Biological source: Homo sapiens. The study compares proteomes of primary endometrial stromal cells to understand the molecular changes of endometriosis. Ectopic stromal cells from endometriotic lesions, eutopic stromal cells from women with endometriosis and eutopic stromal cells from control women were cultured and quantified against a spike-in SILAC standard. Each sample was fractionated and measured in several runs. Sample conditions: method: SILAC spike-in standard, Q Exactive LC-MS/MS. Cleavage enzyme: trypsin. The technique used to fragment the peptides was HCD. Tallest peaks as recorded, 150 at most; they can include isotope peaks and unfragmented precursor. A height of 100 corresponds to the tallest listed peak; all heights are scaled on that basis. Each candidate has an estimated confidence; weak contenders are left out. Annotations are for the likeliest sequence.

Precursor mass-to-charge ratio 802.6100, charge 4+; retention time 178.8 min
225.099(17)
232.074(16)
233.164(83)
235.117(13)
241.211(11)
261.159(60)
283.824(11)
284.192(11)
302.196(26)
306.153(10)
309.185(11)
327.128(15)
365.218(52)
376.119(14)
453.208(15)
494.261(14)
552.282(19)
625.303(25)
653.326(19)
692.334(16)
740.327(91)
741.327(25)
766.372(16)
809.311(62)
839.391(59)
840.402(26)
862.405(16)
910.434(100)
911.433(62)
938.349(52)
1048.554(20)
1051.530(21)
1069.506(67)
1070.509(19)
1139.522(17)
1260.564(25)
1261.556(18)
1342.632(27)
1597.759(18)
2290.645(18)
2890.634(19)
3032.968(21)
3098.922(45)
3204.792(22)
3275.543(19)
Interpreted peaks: 365.218 -> y3 +FAK, 494.261 -> y4 +E, 625.303 -> y5 +M, 740.327 -> y6 +D, 839.391 -> y7 +V, 910.434 -> y8 +A, 225.099 -> b2 +HS, 453.208 -> b4 +VE, 552.282 -> b5 +V, 653.326 -> b6 +T, 1260.564 -> b11, 306.153 -> b3-H2O, 376.119 -> DME internal, 741.327 -> y6+i, 911.433 -> y8+i
Likeliest peptide: HSVEVTNC(cam)FSVPHNESEDEVAVDMEFAK isolated at M+1
Assignment confidence: probable, 85%
Chemical formula: C136H204N36O50S2
Matched intensity: 41%
Bond coverage: 11 of 27
Species: Homo sapiens
Observed mass: 3206.411 Da (M+1 peak)